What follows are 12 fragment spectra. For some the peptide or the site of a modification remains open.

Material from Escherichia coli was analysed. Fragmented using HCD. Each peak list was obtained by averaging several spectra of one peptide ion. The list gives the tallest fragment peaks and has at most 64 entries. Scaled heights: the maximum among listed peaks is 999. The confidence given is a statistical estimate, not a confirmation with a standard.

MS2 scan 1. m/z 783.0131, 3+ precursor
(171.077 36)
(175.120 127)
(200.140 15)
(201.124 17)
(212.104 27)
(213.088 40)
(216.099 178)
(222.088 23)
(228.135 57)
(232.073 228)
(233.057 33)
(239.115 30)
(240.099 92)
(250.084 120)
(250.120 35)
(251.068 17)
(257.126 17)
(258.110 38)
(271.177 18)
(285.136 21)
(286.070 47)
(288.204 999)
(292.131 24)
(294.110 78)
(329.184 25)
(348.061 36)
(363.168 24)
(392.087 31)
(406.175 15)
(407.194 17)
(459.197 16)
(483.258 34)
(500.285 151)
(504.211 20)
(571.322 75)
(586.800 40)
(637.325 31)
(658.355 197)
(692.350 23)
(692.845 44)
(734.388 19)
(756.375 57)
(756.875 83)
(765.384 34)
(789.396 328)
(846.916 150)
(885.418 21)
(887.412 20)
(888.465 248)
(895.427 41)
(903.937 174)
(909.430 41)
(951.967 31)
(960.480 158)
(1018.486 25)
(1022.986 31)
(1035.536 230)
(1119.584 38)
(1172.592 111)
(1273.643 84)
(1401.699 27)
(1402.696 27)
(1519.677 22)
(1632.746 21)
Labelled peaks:
ion	m/z
y1	175.120
int. LN-CO	200.140
int. PD	213.088
int. LN	228.135
int. TH	239.115
int. QQ	257.126
y2-NH3	271.177
int. HF	285.136
y2	288.204
int. YQ	292.131
int. NYQ	406.175
y4-NH3	483.258
y4	500.285
y5	571.322
y10++	586.800
y11++	637.325
y6	658.355
y12-H2O++	692.350
y12-NH3++	692.845
y13-H2O++	756.375
y13-NH3++	756.875
y13++	765.384
y7	789.396
y14++	846.916
y8	888.465
y15-NH3++	895.427
y15++	903.937
y16-NH3++	951.967
y16++	960.480
y9	1035.536
y10	1172.592
y11	1273.643
y12	1401.699
y12 13C	1402.696
Candidate: MT(ph)N(deam)LNYQQTHFVMSAPDIR (confidence 95%)
Bond coverage: 15 of 18

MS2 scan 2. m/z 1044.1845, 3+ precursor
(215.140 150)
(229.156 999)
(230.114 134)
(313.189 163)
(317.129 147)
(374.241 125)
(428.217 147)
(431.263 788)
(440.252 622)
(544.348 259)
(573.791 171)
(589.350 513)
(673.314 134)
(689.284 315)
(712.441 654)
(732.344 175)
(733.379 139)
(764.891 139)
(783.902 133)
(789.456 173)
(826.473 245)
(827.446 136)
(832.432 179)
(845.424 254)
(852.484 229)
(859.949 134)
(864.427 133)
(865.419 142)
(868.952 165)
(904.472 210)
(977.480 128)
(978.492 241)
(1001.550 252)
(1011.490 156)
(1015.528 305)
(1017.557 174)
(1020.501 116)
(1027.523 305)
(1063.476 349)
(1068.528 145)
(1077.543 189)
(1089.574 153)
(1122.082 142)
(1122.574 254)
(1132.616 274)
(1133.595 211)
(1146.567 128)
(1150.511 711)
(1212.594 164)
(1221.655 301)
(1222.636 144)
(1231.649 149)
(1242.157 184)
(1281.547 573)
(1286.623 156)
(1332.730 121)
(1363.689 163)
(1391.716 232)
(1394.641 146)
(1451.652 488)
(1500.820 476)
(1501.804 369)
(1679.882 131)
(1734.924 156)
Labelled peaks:
ion	m/z
y6-NH3	733.379
b14++	764.891
y7-NH3	864.427
y7-NH3 13C	865.419
y8	978.492
b18-H2O++	1011.490
b18++	1020.501
b19-NH3++	1068.528
b13	1391.716
Candidate: NRYGALMQTISGVHYNFSLPMAFWQAK (confidence 60%)

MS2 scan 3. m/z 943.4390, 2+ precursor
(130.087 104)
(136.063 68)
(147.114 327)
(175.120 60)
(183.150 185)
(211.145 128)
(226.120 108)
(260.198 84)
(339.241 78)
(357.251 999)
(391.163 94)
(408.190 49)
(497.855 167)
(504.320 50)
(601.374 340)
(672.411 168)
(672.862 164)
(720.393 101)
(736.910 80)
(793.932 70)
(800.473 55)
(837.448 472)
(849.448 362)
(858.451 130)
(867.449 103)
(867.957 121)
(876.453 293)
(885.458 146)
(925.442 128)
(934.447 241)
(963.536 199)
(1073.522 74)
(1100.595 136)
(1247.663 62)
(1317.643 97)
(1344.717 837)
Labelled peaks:
ion	m/z
y1-NH3	130.087
y1	147.114
int. PL-CO	183.150
int. PL	211.145
y2	260.198
y3-H2O	339.241
y3	357.251
y4	504.320
y5	601.374
y6	672.411
y11++	672.862
y12++	736.910
y7	800.473
precursor-H2O++	934.447
y8	963.536
y9	1100.595
y10	1247.663
y11	1344.717
Candidate: MS(ph)N(deam)KPFHYQAPFPLK (confidence 99%)
Bond coverage: 12 of 14

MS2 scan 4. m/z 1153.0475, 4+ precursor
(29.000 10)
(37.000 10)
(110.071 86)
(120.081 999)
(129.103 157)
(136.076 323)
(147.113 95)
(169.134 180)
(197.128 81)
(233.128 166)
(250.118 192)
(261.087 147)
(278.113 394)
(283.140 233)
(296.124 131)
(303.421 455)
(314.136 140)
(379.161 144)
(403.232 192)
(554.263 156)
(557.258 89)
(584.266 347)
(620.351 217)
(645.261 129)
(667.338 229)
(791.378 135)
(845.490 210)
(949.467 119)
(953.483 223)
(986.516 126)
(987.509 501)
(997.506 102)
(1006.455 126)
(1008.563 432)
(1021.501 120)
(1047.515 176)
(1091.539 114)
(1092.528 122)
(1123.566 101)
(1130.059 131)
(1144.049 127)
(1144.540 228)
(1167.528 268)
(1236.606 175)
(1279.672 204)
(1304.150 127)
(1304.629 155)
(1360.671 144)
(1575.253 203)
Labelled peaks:
ion	m/z
imm. F	120.081
y1-H2O	129.103
imm. Y	136.076
y1	147.113
int. PSE-H2O	296.124
int. PSE	314.136
int. SQY	379.161
b5	554.263
y5	620.351
b6	667.338
y7	845.490
y17++	953.483
y8	1008.563
y19++	1047.515
y9	1123.566
b11	1167.528
y22++	1236.606
y11	1279.672
Candidate: NPQVDIAEDNAFFPSEYSLSQYTSPVSDLDGVDYPKPYRGK (confidence 90%)
Bond coverage: 12 of 40

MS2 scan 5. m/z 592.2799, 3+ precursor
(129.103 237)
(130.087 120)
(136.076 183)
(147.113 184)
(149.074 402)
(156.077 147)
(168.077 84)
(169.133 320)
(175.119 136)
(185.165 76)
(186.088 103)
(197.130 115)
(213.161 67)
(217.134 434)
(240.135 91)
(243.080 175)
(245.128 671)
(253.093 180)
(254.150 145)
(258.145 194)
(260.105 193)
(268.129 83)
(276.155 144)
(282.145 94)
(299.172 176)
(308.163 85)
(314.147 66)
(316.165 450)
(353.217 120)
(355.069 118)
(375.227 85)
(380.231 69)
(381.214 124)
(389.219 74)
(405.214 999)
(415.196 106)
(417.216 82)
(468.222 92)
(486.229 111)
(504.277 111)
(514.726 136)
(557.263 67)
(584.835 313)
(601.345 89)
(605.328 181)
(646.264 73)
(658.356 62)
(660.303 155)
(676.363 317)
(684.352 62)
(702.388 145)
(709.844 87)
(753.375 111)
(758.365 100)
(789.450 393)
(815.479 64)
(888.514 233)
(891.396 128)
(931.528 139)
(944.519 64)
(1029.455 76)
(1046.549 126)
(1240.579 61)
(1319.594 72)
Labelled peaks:
ion	m/z
y1-H2O	129.103
y1-NH3	130.087
imm. Y	136.076
y1	147.113
b2-NH3	243.080
y2-H2O	258.145
b2	260.105
y2	276.155
y3	375.227
y11++	660.303
y12++	709.844
y13++	758.365
y7	891.396
y11	1319.594
Candidate: MQPVGYAHDC(cam)QLVEK (confidence 99%)
Bond coverage: 7 of 14

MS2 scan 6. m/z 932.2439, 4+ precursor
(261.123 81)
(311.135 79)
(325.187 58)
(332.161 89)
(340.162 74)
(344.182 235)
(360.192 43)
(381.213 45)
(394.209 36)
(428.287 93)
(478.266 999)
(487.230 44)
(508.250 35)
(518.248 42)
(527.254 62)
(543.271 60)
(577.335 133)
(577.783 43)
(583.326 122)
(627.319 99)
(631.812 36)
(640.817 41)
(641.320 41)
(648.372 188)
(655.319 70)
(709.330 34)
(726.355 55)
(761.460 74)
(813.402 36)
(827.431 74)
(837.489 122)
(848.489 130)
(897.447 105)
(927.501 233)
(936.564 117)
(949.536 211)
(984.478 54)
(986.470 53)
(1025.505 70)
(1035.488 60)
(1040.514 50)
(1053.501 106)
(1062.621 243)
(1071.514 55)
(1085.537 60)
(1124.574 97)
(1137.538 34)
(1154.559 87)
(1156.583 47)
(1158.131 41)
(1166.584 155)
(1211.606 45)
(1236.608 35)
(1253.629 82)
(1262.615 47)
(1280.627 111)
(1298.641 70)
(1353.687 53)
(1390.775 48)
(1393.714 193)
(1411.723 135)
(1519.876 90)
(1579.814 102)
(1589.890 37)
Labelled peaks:
ion	m/z
int. PY	261.123
b3	325.187
int. PYA	332.161
int. PQN	340.162
int. VPY	360.192
y3	381.213
int. PAPQ	394.209
y4	478.266
int. PQNF	487.230
int. PAPQN	508.250
y5	577.335
b12-H2O++	640.817
b12-H2O++ 13C	641.320
y6	648.372
int. PAPQNF	655.319
y7	761.460
y8	848.489
y9	949.536
b9	1025.505
y10	1062.621
b10	1124.574
y22++	1158.131
b11	1211.606
b12-H2O	1280.627
b12	1298.641
b13-H2O	1393.714
b13	1411.723
b15	1579.814
y15	1589.890
Candidate: NLPDTSFHLVSSIPAPQNFASLNNVLTSIAVPYAK (confidence 90%)
Bond coverage: 16 of 34

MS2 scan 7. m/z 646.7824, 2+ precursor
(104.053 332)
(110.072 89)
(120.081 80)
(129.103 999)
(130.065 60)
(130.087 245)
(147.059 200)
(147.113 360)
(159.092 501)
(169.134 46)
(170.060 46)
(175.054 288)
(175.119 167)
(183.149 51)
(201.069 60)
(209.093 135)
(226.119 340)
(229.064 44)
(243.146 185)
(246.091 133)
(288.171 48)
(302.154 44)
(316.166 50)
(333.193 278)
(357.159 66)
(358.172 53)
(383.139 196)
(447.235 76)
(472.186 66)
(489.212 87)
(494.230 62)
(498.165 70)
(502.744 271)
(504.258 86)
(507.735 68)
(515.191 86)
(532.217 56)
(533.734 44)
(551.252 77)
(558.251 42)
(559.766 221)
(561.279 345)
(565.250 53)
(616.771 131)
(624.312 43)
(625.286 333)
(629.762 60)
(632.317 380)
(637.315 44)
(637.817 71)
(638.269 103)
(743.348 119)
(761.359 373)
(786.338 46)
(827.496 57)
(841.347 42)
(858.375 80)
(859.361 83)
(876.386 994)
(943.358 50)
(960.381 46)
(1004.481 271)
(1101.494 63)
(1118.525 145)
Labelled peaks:
ion	m/z
imm. M	104.053
y1-H2O	129.103
y1-NH3	130.087
y1	147.113
imm. W	159.092
y2-NH3	316.166
y2	333.193
y3	447.235
y9-NH3++	494.230
y9++	502.744
y4	504.258
y10-H2O++	551.252
y5	561.279
y6	632.317
precursor-NH3++	638.269
y7-H2O	743.348
y7	761.359
y8-H2O	858.375
y8-NH3	859.361
y8	876.386
b9	960.381
y9	1004.481
y10-H2O	1101.494
Candidate: (ac)-MN(deam)KDEAGGNWK (confidence 99%)
Bond coverage: 9 of 10

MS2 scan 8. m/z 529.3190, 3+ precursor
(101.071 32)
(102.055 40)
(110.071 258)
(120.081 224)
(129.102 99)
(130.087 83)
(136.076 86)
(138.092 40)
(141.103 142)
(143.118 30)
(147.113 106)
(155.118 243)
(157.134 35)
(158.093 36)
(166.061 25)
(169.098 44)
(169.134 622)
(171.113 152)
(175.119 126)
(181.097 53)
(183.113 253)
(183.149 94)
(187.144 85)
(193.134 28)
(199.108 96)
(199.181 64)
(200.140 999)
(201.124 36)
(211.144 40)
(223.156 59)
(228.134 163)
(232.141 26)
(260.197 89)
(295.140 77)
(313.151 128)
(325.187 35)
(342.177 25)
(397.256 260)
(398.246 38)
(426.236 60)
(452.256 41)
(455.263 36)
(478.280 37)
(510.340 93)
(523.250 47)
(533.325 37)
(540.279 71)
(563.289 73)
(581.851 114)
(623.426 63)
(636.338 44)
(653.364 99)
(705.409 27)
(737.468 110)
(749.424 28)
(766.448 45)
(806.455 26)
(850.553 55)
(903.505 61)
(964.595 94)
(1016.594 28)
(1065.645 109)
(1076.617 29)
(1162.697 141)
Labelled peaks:
ion	m/z
imm. H	110.071
y1-H2O	129.102
y1-NH3	130.087
y1	147.113
int. PT-CO	171.113
int. PT-H2O	181.097
int. LP-CO	183.149
int. PT	199.108
a2	200.140
int. LP	211.144
b2	228.134
y2	260.197
int. PTN-H2O	295.140
int. PTN	313.151
b3	325.187
int. NLN	342.177
y3	397.256
int. PTNL	426.236
int. NLNL	455.263
int. NLIH	478.280
y4	510.340
y9++	533.325
int. PTNLN	540.279
y10++	581.851
y5	623.426
int. PTNLNL	653.364
y6	737.468
y7	850.553
y8	964.595
y9	1065.645
b10	1076.617
y10	1162.697
Candidate: NLPVPTNLNLIHLK (confidence 99%)
Bond coverage: 12 of 13

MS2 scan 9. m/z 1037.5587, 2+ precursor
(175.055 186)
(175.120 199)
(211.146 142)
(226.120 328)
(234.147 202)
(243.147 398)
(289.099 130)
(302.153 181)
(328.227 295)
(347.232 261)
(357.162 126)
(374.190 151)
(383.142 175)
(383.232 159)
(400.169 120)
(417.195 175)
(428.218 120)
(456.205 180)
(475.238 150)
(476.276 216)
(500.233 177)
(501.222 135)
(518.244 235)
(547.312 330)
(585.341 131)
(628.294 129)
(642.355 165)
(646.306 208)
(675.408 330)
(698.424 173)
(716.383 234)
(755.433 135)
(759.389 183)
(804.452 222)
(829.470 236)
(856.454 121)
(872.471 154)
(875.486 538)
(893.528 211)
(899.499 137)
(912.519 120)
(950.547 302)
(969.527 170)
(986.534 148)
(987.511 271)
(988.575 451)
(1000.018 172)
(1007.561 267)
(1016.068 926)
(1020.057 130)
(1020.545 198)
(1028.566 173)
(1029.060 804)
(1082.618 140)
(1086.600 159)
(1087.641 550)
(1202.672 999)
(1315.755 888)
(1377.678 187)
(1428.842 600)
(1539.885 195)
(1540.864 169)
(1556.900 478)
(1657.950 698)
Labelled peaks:
ion	m/z
y2	234.147
y3	347.232
y4	476.276
y5	547.312
y6	675.408
y7	804.452
y8	875.486
y16++	893.528
y9	988.575
precursor-H2O++	1028.566
precursor-NH3++	1029.060
y10	1087.641
y11	1202.672
y12	1315.755
y13	1428.842
y14-NH3	1539.885
y14-NH3 13C	1540.864
y14	1556.900
y15	1657.950
Candidate: (ac)-MN(deam)KTQLIDVIAEKAELSK (confidence 99%)
Bond coverage: 15 of 17

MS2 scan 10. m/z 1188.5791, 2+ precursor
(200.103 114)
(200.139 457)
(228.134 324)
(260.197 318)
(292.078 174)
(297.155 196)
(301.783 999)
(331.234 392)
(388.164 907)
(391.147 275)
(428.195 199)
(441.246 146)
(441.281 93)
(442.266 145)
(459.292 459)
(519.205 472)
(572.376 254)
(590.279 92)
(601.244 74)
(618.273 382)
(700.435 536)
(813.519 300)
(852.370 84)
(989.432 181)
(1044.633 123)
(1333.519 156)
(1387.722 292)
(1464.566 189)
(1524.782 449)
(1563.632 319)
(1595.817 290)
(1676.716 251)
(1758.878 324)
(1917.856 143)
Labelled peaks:
ion	m/z
int. QA	200.103
a2	200.139
b2	228.134
y2	260.197
int. C(cam)M	292.078
y3	331.234
b3	388.164
int. C(cam)MV	391.147
y4-H2O	441.281
y4-NH3	442.266
y4	459.292
b4	519.205
y5	572.376
a5	590.279
b5-NH3	601.244
b5	618.273
y7	700.435
y8	813.519
b7	852.370
b8	989.432
b11	1333.519
y13	1387.722
b12	1464.566
y14	1524.782
b13	1563.632
y15	1595.817
b14	1676.716
y16	1758.878
b17	1917.856
Candidate: NIC(cam)MVYAHNDDMVIGAIQAIK (confidence 99%)
Bond coverage: 15 of 20

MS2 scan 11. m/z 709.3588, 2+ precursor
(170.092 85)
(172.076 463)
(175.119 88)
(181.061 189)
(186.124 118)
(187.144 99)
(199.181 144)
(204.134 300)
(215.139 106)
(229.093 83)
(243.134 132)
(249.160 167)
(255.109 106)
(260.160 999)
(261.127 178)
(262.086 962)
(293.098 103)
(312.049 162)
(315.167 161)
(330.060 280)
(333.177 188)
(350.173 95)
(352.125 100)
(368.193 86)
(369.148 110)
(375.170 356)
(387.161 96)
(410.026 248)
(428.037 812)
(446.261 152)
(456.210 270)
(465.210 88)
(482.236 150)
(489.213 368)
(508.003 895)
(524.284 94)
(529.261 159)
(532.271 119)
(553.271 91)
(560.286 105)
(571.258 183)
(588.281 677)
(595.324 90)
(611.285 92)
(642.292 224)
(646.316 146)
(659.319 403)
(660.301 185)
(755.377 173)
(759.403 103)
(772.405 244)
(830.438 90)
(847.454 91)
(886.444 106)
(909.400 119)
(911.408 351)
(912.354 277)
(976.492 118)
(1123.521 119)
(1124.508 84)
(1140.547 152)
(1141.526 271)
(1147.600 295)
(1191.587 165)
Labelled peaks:
ion	m/z
int. NG	172.076
int. TL-CO	187.144
int. TL	215.139
int. NN	229.093
y2-NH3	243.134
y2	260.160
int. M(ox)I	261.127
b2	262.086
b3	375.170
int. NNGT	387.161
b4	489.213
b5-CH4SO	524.284
y5	532.271
a5	560.286
b5-NH3	571.258
b5	588.281
b6-CH4SO	595.324
b6-NH3	642.292
y6	646.316
b6	659.319
b7-NH3	755.377
y7	759.403
b7	772.405
y8	830.438
b8	886.444
b11-H2O	1140.547
b11-NH3	1141.526
Candidate: NM(ox)INVALNNGTLQ (confidence 99%)
Bond coverage: 8 of 12

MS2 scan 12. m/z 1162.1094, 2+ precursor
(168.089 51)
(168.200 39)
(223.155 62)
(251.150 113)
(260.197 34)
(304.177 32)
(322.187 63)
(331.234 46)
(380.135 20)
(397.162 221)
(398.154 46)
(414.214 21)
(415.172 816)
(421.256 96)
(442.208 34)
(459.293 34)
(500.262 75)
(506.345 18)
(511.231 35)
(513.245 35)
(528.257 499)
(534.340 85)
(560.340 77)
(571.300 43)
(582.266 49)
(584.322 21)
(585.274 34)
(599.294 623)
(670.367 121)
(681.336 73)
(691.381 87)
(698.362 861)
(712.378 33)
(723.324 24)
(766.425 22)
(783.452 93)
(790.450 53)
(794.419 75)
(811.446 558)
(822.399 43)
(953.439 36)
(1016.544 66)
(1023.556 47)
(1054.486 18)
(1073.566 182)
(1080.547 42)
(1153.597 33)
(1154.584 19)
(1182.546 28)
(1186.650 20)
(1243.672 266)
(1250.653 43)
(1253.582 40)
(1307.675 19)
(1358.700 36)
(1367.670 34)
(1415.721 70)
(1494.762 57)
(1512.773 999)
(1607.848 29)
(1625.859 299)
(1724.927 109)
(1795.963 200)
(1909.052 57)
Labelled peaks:
ion	m/z
int. HI-CO	223.155
int. HI	251.150
y2	260.197
int. HIA	322.187
y3	331.234
b3-H2O	397.162
int. YHI	414.214
b3	415.172
int. HIAV	421.256
y4	459.293
a4	500.262
b4-NH3	511.231
b4	528.257
y5	560.340
a5	571.300
b5-NH3	582.266
b5	599.294
a6	670.367
b6-NH3	681.336
y6	691.381
b6	698.362
a7	783.452
y7	790.450
b7-NH3	794.419
b7	811.446
y9	1016.544
y20++	1023.556
y10	1073.566
b10	1080.547
precursor-NH3++	1153.597
y11	1186.650
y12	1243.672
b12	1250.653
b13	1307.675
y13	1358.700
y14	1415.721
y15-H2O	1494.762
y15	1512.773
y16-H2O	1607.848
y16	1625.859
y17	1724.927
y18	1795.963
y19	1909.052
Candidate: NYHIAVLPGDGIGPEVMTQALK (confidence 99%)
Bond coverage: 18 of 21